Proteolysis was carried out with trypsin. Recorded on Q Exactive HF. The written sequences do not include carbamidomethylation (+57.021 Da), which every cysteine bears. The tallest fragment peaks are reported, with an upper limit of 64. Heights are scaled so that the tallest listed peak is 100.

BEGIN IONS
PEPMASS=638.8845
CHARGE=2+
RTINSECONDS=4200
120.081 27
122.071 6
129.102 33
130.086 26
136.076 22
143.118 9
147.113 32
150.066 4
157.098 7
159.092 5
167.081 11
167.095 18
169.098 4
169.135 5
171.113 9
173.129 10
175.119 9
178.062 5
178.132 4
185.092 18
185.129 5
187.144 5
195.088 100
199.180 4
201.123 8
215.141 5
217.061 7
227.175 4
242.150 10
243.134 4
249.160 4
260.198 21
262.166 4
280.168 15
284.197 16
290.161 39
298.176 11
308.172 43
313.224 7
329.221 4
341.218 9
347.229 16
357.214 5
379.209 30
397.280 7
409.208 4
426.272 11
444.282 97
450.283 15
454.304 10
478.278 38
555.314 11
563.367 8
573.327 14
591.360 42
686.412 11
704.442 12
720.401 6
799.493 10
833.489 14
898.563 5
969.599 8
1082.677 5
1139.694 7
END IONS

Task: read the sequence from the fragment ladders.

The 2+ precursor ion, m/z 638.8845, has neutral mass 1275.754 Da.

y-ion ladder, read starting at the C-terminus, from H2O plus a proton (19.018):
y1 147.113: +128.095 = K
y2 260.198: +113.085 = L/I
y3 347.229: +87.031 = S
y4 444.282: +97.053 = P
y5 573.327: +129.045 = E
y6 686.412: +113.085 = L/I
y7 799.493: +113.081 = L/I
y8 898.563: +99.070 = V
y9 969.599: +71.036 = A
y10 1082.677: +113.078 = L/I
y11 1139.694: +57.017 = G
The gap from the last y ion to the whole peptide (MH+) is 137.07, which corresponds to H

The b ions, taken from the N-terminus, build up from a proton (1.007):
b2 195.088: +194.081 = perhaps G + H (order unknown)
b3 308.172: +113.084 = L/I
b4 379.209: +71.037 = A
b5 478.278: +99.069 = V
b6 591.360: +113.082 = L/I
b7 704.442: +113.082 = L/I
b8 833.489: +129.047 = E

The peptide matched here is HGIAVIIEPSLK; its mass is calculated as 1275.755 Da. The mass differences alone cannot distinguish L from I.

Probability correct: 0.99
Annotation: 129.10 [y1-H2O]; 130.09 [y1-NH3]; 143.12 [int GI-CO]; 147.11 [y1]; 157.10 [int PS-CO]; 167.08 [int PS-H2O]; 167.10 [a2]; 171.11 [int GI]; 173.13 [int SL-CO]; 185.09 [int PS]; 185.13 [int IA]; 195.09 [b2]; 199.18 [int II-CO]; 201.12 [int SL]; 215.14 [int IE-CO]; 227.18 [int II]; 242.15 [int GIA]; 243.13 [int IE]; 260.20 [y2]; 280.17 [int PSL-H2O]; 284.20 [int IAV]; 290.16 [b3-H2O]; 298.18 [int PSL]; 308.17 [b3]; 329.22 [y3-H2O]; 341.22 [int GIAV]; 347.23 [y3]; 379.21 [b4]; 397.28 [int IAVI]; 426.27 [y4-H2O]; 444.28 [y4]; 450.28 [a5]; 478.28 [b5]; 555.31 [y5-H2O]; 563.37 [a6]; 573.33 [y5]; 591.36 [b6]; 686.41 [y6]; 704.44 [b7]; 799.49 [y7]; 833.49 [b8]; 898.56 [y8]; 969.60 [y9]; 1082.68 [y10]; 1139.69 [y11]